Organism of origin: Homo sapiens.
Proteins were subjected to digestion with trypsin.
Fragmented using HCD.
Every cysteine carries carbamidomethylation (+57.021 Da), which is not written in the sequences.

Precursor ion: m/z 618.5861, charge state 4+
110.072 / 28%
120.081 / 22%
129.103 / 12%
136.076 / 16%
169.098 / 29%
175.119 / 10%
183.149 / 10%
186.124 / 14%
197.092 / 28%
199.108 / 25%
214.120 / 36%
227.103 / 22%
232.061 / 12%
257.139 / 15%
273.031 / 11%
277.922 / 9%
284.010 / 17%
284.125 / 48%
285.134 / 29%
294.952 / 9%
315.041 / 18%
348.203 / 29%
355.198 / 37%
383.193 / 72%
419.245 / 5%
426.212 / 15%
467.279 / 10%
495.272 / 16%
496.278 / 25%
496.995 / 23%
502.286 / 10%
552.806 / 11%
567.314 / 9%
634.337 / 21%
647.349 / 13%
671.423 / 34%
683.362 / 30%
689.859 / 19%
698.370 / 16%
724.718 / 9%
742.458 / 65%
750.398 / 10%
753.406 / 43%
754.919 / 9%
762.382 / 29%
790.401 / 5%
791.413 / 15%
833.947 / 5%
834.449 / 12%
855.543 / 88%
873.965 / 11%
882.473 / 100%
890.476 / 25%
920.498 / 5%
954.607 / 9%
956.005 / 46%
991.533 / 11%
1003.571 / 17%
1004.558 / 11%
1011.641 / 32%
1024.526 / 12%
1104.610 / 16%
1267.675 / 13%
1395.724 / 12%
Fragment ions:
ion	m/z
y1+ +R	175.12
y3+ +ML	419.25
y5+ +EV	647.35
y6+ +D	762.38
y7+ +K	890.48
y8+ +L	1003.57
y8++	502.29
y9+ +T	1104.61
y9++	552.81
y10+ +Y	1267.68
y10++	634.34
y11+ +Q	1395.72
y11++	698.37
y12++ +L	754.92
y14++ +SA	833.95
y15++ +P	882.47
y16++ +F	956.01
y17++ +H	1024.53
y17+++	683.36
y19+++ +PL	753.41
b2+ +VN	214.12
y11-NH3++	689.86
y15-NH3++	873.97
b2-NH3+	197.09
a2+	186.12
int. HF-CO	257.14
int. HF	285.13
int. PLH	348.20
int. PLHF	495.27
Imm-H	110.07
Imm-F	120.08
Imm-Y	136.08
Candidate: VNPLHFPSALQYTLKDEVMLR
ID confidence: high, 99%
Elemental formula: C113H179N29O31S
Monoisotopic mass: 2470.3043 Da
Bond coverage: 15 of 20
Species: Homo sapiens
Precursor neutral mass: 2470.315 Da
Order taken from the database: V1-N2, P3-L4, S8-A9, E17-V18, M19-L20